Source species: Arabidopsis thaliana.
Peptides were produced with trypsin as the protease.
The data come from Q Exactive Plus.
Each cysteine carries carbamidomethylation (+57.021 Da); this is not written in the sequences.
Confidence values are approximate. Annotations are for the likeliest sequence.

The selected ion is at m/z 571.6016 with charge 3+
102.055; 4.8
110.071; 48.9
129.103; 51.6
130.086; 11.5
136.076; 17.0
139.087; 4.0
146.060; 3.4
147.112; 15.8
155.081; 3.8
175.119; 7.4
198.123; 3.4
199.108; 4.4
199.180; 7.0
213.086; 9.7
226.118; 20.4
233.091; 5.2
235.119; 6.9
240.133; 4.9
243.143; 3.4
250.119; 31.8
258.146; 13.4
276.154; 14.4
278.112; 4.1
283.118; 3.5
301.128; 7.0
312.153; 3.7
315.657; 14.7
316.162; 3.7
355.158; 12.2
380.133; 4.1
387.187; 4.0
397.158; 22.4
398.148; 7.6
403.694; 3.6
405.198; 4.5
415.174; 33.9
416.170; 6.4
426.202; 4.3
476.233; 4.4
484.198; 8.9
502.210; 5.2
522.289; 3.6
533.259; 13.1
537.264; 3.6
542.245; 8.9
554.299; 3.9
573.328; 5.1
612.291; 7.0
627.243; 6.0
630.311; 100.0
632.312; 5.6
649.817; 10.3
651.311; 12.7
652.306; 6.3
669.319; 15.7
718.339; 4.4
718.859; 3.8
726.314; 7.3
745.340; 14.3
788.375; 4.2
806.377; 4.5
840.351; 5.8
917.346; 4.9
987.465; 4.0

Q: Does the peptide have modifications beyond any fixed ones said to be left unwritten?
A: Modifications to report: none.

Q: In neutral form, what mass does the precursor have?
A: The neutral mass is 1711.783 Da, from (m/z − 1.00728) × 3.

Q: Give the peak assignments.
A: {"y1": 147.11, "y2": 276.15, "y3": 405.20, "y4": 476.23, "y5": 533.26, "y6": 630.31, "y6++": 315.66, "y7": 745.34, "y9": 987.47, "y12++": 649.82, "y13++": 718.34, "b2": 278.11, "b3": 415.17, "b5": 627.24, "b6": 726.31, "b7": 840.35, "b9++": 542.25, "y1-H2O": 129.10, "y1-NH3": 130.09, "y2-H2O": 258.15, "y3-H2O": 387.19, "y6-H2O": 612.29, "b3-H2O": 397.16, "b3-NH3": 398.15, "a2": 250.12, "internal PG": 155.08, "internal PD": 213.09, "internal PGA": 226.12, "internal HP": 235.12, "internal NK": 243.14, "internal YH": 301.13, "internal PDV": 312.15, "internal PGAE": 355.16, "internal PGAEE": 484.20, "internal PDVNKD": 669.32, "immonium E": 102.06, "immonium H": 110.07, "immonium Y": 136.08}

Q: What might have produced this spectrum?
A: NYHPDVNKDPGAEEK
Probability: 99%

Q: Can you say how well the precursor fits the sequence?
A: A theoretical m/z of 571.6007 puts the error at +1.6 ppm.